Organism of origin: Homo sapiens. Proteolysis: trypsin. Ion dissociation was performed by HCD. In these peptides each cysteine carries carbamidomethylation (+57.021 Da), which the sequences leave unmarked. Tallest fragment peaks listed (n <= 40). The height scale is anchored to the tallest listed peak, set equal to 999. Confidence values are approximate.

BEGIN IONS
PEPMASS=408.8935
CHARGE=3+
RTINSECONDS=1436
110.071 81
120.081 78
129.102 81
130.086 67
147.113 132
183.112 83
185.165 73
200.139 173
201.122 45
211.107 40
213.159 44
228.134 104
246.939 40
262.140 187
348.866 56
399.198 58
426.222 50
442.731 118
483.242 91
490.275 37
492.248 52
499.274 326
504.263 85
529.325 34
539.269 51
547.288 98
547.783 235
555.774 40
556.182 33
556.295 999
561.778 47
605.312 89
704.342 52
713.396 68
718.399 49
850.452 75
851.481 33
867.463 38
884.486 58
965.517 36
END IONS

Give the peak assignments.
147.11 y1 +K; 262.14 y2 +D; 399.20 y3 +H; 442.73 y7++; 499.27 y8++ +I; 556.30 y9++ +N; 228.13 b2 +IN; 129.10 y1-H2O; 130.09 y1-NH3; 547.29 y9-H2O++; 547.78 y9-NH3++; 211.11 b2-NH3; 200.14 a2; 183.11 internal-IS-H2O; 201.12 internal-IS; 110.07 imm(H)

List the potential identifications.
1. INISRLEHDK [0.99]

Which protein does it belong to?
Golgin subfamily B member 1 (GOLGB1, Q14789), residues 2252 to 2261.

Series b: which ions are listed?
b2.